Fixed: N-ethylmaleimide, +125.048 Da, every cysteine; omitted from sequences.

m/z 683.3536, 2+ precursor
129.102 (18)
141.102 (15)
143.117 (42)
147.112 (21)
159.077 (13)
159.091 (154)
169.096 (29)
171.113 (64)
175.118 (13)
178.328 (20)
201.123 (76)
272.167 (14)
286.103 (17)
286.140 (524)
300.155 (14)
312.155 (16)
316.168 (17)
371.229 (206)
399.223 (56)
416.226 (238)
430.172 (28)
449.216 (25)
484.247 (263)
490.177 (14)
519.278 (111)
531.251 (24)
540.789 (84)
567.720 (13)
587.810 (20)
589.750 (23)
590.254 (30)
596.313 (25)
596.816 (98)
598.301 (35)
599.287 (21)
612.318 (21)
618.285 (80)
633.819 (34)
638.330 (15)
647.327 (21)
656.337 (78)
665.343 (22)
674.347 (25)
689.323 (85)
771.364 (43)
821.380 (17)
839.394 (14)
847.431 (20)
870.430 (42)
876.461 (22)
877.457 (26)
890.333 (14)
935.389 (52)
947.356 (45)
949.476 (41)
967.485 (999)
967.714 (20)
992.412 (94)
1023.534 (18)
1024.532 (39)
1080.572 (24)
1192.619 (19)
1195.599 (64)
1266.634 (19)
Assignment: VADIPVDHPSTSK
How sure: near certain, 99%
Calculated mass: 1364.6936 Da
Intensity explained: 66%
Backbone bonds with an ion: 9 of 12
Peak assignments:
y1 147.112
y5 519.278
y6 656.337
y7 771.364
y8 870.430
y9 967.485
y9²⁺ 484.247
y10 1080.572
y10²⁺ 540.789
y11 1195.599
y11²⁺ 598.301
y12 1266.634
y12²⁺ 633.819
b2 171.113
b3 286.140
b4 399.223
b8 847.431
y1-H2O 129.102
y6-H2O 638.330
y9-H2O 949.476
a2 143.117
a4 371.229
precursor-H2O²⁺ 674.347
internal ADI 300.155
internal PVD 312.155
internal PVDH 449.216

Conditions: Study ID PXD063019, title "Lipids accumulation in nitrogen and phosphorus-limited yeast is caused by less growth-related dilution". Organisms in this study: Yarrowia lipolytica and Rhodotorula toruloides. Experimental condition: strain: IFO0880; material: cells; method: label-free data-dependent acquisition, Orbitrap Fusion Lumos. Protease: trypsin. MS2 fragmentation method: HCD.